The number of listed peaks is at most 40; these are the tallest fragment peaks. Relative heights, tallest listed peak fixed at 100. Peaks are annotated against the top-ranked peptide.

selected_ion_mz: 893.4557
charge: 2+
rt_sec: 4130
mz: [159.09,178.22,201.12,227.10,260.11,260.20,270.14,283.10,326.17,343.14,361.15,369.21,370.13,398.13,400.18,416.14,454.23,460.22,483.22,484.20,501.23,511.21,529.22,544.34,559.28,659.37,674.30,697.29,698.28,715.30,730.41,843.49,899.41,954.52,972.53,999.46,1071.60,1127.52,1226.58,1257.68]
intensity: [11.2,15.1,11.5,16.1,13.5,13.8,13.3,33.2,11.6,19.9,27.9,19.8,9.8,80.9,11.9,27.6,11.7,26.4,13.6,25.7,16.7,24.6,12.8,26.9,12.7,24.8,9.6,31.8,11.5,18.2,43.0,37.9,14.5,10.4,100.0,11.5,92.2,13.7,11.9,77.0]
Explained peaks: 260.20 (y2 +LK), 544.34 (y5 +ANV), 659.37 (y6 +D), 730.41 (y7 +A), 843.49 (y8 +L), 972.53 (y9 +E), 1071.60 (y10 +V), 1257.68 (y11 +W), 416.14 (b4), 529.22 (b5 +L), 715.30 (b6 +W), 954.52 (y9-18), 283.10 (b3-18), 398.13 (b4-18), 511.21 (b5-18), 697.29 (b6-18), 698.28 (b6-17), 501.23 (a5), 400.18 (GNDL internal), 159.09 (imm(W))
Assignment: EGNDLWVELADANVLK (confidence 99%)
Mods: none
Elemental formula: C79H124N20O27
Theoretical neutral mass: 1784.8945 Da
Precursor mass error: +1.3 ppm
Matched intensity: 69%
Bond coverage: 9 of 15
Protein: ATP synthase subunit beta (atpD, A0R200)
Protein's organism: Mycolicibacterium smegmatis
Neutral mass: 1784.897 Da
Order taken from the database: E1-D4, A12-V14, L15-K16

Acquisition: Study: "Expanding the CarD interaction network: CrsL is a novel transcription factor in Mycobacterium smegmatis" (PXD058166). The sample under study is from Mycolicibacterium smegmatis. Conditions of this sample: material: cells; genotype: ApeB-FLAG; treatment: anhydrotetracycline induction; dose: 10 ng/mL anhydrotetracycline; time: stationary phase (24 h); medium: Middlebrook 7H9 with 0.2% glycerol and 0.05% Tween 80; extract: anti-FLAG immunoprecipitation eluate. enzyme=trypsin. The instrument in this experiment was Orbitrap Fusion Lumos; ions were fragmented by HCD.